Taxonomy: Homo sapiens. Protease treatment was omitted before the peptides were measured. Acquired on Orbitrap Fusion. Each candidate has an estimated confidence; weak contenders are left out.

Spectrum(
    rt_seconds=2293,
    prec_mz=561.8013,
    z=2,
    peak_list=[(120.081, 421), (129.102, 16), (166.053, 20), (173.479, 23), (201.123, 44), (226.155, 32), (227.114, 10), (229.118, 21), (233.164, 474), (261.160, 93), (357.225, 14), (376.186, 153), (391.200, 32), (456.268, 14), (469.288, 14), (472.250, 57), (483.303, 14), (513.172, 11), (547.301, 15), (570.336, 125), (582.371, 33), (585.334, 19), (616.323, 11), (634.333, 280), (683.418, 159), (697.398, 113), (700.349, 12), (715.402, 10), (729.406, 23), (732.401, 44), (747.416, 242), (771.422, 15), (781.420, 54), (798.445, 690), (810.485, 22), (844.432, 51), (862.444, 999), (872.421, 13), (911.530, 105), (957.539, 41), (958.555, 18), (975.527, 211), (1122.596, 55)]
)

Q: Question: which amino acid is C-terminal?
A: Methionine, i.e. M.

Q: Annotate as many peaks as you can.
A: 166.053 y(1); 391.200 y(3); 547.301 y(4); 634.333 y(5); 747.416 y(6); 862.444 y(7); 975.527 y(8); 261.160 b(2); 376.186 b(3); 732.401 b(6); 483.303 y(4)-64; 570.336 y(5)-64; 616.323 y(5)-18; 683.418 y(6)-64; 729.406 y(6)-18; 798.445 y(7)-64; 844.432 y(7)-18; 911.530 y(8)-64; 233.164 a(2); 1122.596 precursor; 201.123 internal IS; 226.155 internal PK; 229.118 internal LD; 357.225 internal ISR; 469.288 internal SRPK; 472.250 internal DISR; 120.081 Imm-F

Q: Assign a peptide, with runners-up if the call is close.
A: FLDISRPKM(ox)
Probability: 0.99

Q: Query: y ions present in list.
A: y1, y3, y4, y5, y6, y7 and y8.

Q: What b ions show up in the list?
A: b2, b3 and b6.

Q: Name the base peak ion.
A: The m/z 862.444 peak is y(7), meaning the last 7 residues (DISRPKM), charge 1+.

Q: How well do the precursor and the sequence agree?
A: Theoretical m/z = 561.8024, thus error = -2.0 ppm.